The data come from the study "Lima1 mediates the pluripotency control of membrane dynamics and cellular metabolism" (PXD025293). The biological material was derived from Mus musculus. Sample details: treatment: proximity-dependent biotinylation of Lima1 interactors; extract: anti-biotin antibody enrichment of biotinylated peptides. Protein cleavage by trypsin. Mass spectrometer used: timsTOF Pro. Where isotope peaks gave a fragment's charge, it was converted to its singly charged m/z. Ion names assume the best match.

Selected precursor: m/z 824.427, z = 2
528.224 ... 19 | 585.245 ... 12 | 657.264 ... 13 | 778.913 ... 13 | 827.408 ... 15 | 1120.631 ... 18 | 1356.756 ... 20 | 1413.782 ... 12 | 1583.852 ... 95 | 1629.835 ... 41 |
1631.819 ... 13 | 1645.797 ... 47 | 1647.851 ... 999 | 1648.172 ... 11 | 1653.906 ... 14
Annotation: 1120.63: y9 | 1356.76: y11 +HV | 1413.78: y12 +G | 528.22: b5 | 657.26: b6 +E | 1647.85: p
Interpretation: M[Oxidation]SGHVEYQILVVTR - fairly confident, 90%
Elemental formula: C72H118N20O22S
Monoisotopic mass: 1646.8450 Da
Matched intensity: 80%
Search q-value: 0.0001
Source protein: HCLS1-binding protein 3 (Hs1bp3, Q3TC93)
Species: Mus musculus
Peptide ends: one end was not made by the enzyme